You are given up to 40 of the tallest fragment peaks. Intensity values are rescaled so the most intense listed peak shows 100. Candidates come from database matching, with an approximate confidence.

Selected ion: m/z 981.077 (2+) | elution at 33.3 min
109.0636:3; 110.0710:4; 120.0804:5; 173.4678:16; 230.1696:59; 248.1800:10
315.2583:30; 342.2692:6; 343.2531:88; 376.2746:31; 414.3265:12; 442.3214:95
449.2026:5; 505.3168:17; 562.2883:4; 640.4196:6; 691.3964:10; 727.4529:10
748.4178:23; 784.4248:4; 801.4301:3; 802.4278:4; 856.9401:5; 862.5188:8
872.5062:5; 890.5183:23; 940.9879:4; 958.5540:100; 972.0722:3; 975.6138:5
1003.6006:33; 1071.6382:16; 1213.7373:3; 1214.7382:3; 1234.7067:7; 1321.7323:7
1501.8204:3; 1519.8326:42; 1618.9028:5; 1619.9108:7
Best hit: (+229.16)-IVPTSYLPLGWEK(+229.16), 99%
Mods: a TMT 6/10/11-plex tag on the N-terminus and a TMT 6/10/11-plex tag on K13 | Formula: C89[13C]8H151N17[15N]2O23 | Backbone bonds with an ion: 10 of 12 | Neutral mass: 1960.139 Da | Order taken from the database: P3-T4, P8-L9
Identified fragments: cleaved tag = 230.1696, a1 = 315.2583, b1 = 343.2531, y1 = 376.2746, a2 = 414.3265, b2 = 442.3214, internal PTSY = 449.2026, y2 = 505.3168, internal PTSYL = 562.2883, b4 = 640.4196, y3 = 691.3964, b5 = 727.4529, y4 = 748.4178, a6 = 862.5188, b6-H2O = 872.5062, b6 = 890.5183, y6 = 958.5540, p-H2O++ = 972.0722, b7 = 1003.6006, y7 = 1071.6382, b9 = 1213.7373, b9 iso1 = 1214.7382, y8 = 1234.7067, y9 = 1321.7323, y11-H2O = 1501.8204, y11 = 1519.8326, y12 = 1618.9028, y12 iso1 = 1619.9108

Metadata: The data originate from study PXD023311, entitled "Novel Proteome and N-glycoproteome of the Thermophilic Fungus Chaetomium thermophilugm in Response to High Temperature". The analysed material came from Thermochaetoides thermophila. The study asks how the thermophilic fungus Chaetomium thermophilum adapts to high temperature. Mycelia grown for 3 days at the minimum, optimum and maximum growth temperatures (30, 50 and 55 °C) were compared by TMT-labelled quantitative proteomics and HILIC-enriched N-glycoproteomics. The sample: strain: CGMCC 3.17990; material: mycelium; medium: CCM medium; time: 3 days growth; temperature: 30, 50 and 55 °C mixed in one TMT set; fraction: 6. Enzymatic digestion was performed using trypsin. Measured on Q Exactive Plus (HCD).